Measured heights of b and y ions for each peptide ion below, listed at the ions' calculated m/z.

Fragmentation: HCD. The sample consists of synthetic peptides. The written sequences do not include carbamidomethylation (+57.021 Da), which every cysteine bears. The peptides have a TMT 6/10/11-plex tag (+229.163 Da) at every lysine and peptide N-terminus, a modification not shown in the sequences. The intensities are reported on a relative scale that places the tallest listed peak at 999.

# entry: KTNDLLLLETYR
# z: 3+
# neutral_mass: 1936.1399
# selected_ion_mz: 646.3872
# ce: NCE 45
M/Z	Rel. Int.	ion
459.28	999	b4(2+)
515.82	300	b5(2+)
572.36	280	b6(2+)
175.12	240	y1
439.23	130	y3
1020.61	110	y8
917.55	90	b4
628.90	80	b7(2+)
681.36	80	y5
794.44	80	y6
401.76	60	b3(2+)
338.18	50	y2
568.27	50	y4
907.52	50	y7
1030.63	40	b5
294.22	30	b1(2+)
1350.73	30	y11
344.74	20	b2(2+)
587.43	20	b1
1135.64	20	y9
1143.71	20	b6
1249.68	10	y10
END

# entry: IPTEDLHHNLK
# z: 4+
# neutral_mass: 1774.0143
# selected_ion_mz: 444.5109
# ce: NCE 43
M/Z	Rel. Int.	ion
343.25	999	b1
376.28	360	y1
603.40	230	y3
489.36	170	y2
370.73	110	y4(2+)
740.46	100	y4
541.35	60	b3
439.26	40	y5(2+)
785.42	40	b5
670.40	10	b4
END

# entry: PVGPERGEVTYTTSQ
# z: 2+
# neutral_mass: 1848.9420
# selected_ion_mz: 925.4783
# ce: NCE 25
M/Z	Rel. Int.	ion
852.44	999	b14(2+)
808.93	759	b13(2+)
234.11	420	y2
707.88	410	b11(2+)
147.08	320	y1
758.40	320	b12(2+)
426.29	310	b2
1414.75	230	b11
709.41	220	b5
575.82	190	b9(2+)
436.20	180	y4
335.16	160	y3
1424.67	150	y13
483.31	140	b3
526.29	120	b8(2+)
END